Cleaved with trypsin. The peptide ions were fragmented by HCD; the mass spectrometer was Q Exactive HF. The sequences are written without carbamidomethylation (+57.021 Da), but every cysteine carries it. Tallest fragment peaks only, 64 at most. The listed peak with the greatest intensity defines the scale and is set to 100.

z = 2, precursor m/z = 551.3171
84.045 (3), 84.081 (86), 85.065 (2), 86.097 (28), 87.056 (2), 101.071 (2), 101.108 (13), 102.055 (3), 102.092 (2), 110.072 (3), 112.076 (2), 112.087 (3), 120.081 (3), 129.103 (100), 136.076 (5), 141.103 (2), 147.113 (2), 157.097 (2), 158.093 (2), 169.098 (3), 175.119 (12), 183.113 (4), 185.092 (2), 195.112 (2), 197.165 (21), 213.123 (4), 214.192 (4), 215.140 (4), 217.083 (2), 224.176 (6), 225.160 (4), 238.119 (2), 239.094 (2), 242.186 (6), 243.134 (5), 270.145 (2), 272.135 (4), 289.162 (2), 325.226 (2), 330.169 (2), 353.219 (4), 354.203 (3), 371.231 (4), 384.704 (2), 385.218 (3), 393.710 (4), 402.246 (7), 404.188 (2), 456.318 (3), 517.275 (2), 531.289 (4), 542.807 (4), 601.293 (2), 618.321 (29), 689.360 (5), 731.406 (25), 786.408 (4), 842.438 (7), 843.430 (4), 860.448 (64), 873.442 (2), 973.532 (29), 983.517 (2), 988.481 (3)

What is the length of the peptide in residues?
It contains 9 residues.

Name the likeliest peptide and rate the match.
{"KLTLDINER": 0.95}

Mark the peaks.
84.08 is imm K-NH3 | 860.45 is y7 | 973.53 is y8 | 86.10 is imm L/I | 101.11 is a1 | 175.12 is y1 | 842.44 is y7-H2O | 242.19 is b2 | 224.18 is b2-H2O | 214.19 is a2 | 225.16 is b2-NH3 | 542.81 is p-NH3++ | 531.29 is y4 | 84.05 is imm E-H2O | 102.06 is imm E | 456.32 is b4 | 112.09 is imm R-NH3 | 158.09 is y1-NH3 | 325.23 is b3-H2O | 330.17 is internal TLD | 87.06 is imm N

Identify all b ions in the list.
b2 and b4.